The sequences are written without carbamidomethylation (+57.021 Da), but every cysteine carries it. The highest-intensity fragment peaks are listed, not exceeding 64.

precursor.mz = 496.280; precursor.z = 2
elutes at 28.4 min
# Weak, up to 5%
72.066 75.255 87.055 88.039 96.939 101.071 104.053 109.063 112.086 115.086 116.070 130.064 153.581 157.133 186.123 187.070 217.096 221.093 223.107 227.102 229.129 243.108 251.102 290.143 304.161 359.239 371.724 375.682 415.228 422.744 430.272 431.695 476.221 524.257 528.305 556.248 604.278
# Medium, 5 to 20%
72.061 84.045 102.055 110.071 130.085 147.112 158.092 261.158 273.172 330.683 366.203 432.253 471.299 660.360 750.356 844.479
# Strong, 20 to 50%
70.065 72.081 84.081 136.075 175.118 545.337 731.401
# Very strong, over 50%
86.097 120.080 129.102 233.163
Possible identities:
1. FLADIKER 0.99
Mods: none
Molecular formula: C45H74N12O13
Theoretical neutral mass: 990.5498 Da
Bond coverage: 7 of 7
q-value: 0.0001
Protein match: Chaperone protein DnaK (dnaK, A0A0K2GIK4)
Neutral mass: 990.545 Da
Explained peaks:
84.045 immonium E-H2O
84.081 immonium K-NH3
86.097 immonium L/I
88.039 immonium D
102.055 immonium E
112.086 immonium R-NH3
120.080 immonium F
158.092 y1-NH3+
175.118 y1+
187.070 internal-AD
233.163 a2+
261.158 b2+
273.172 y4++
304.161 y2+
330.683 y5++
366.203 y6++
415.228 y3-NH3+
422.744 y7++
432.253 y3+
528.305 y4-NH3+
545.337 y4+
660.360 y5+
731.401 y6+
844.479 y7+

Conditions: Taxon: Nitrospira moscoviensis. For digestion, trypsin was used. Mass spectrometer used: Q Exactive.